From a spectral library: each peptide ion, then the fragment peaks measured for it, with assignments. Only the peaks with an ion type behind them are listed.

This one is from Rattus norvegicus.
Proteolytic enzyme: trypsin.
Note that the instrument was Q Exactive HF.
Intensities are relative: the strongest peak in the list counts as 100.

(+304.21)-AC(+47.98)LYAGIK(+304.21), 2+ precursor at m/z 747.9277
136.076 32 imm Y
305.215 37 tag ion
348.257 18 a1+
376.252 82 b1+
451.320 92 y1+
527.246 75 b2+
564.404 18 y2+
612.334 19 a3+
621.426 75 y3+
640.330 23 b3+
692.463 69 y4+
855.526 100 y5+
874.436 3 b5+
968.611 32 y6+
Est. probability: 90%

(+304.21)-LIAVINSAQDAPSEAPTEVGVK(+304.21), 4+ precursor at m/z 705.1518
157.097 3 internal-VG
167.082 4 internal-PS-H2O
171.113 4 internal-AV
181.097 8 internal-PT-H2O
184.072 4 internal-NS-H2O
185.092 6 internal-PS
199.108 5 internal-PT
202.082 4 internal-NS
228.134 6 internal-IN
244.093 5 internal-QD
288.119 3 internal-SEA
305.215 10 tag ion
310.141 9 internal-PTE-H2O
328.152 9 internal-PTE
385.172 16 internal-APSE
390.304 4 a1+
418.299 18 b1+
427.218 5 internal-PTEV
451.320 82 y1+
531.383 13 b2+
550.389 21 y2+
602.420 47 b3+
607.410 68 y3+
673.494 3 a4+
701.489 100 b4+
814.573 48 b5+
835.522 6 y5+
928.616 15 b6+
936.571 5 y6+
997.638 12 b7-H2O+
1015.651 10 b7+
1033.623 26 y7+
1068.672 7 b8-H2O+
1086.688 7 b8+
1104.656 3 y8+
1312.746 4 b10-NH3+
1329.773 8 b10+
1400.809 9 b11+
1417.785 6 y11+
Est. probability: 99%

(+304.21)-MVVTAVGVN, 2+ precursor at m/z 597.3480
143.118 3 internal-AV-CO
145.097 2 internal-TA-CO
155.081 1 internal-TA-H2O
157.097 7 internal-VG
171.113 3 internal-AV
173.092 2 internal-TA
215.103 3 y2-NH3+
228.134 3 internal-AVG
232.129 8 y2+
256.166 2 internal-VGV
289.151 2 y3+
305.214 3 tag ion
329.182 1 internal-TAVG
388.219 1 y4+
408.260 4 a1+
436.255 25 b1+
507.328 3 a2+
535.323 49 b2+
606.397 3 a3+
634.392 50 b3+
707.445 2 a4+
717.429 100 b4-H2O+
735.439 70 b4+
778.482 7 a5+
788.466 55 b5-H2O+
806.476 81 b5+
877.549 2 a6+
905.544 15 b6+
962.566 35 b7+
Est. probability: 99%